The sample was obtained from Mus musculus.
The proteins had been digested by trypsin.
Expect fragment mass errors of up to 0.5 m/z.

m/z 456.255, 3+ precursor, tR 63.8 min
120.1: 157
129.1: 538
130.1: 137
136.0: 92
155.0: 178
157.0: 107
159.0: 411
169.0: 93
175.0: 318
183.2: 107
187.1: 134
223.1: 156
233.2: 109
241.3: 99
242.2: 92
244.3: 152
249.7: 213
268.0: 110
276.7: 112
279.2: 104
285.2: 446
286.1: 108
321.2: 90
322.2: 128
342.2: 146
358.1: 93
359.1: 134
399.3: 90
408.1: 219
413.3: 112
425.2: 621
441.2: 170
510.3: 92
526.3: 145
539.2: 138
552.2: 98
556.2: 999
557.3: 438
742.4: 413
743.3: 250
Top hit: IKQGVVSVMSYR, probability 99%
Formula: C60H103N17O17S; Cleavages seen: 5 of 11; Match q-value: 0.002; Protein match: Complement C5 (C5, P06684); Protein positions: 1053-1064; Order not shown by the fragments: I1-V5, S7-V8, S10-Y11
Peaks accounted for: 556.2 y4 | 425.2 y3 | 557.3 y4 isotope | 742.4 y6 | 175.0 y1 | 743.3 y6 isotope | 342.2 a3 | 526.3 b5 | 539.2 y4-NH3 | 136.0 Y immonium | 399.3 a4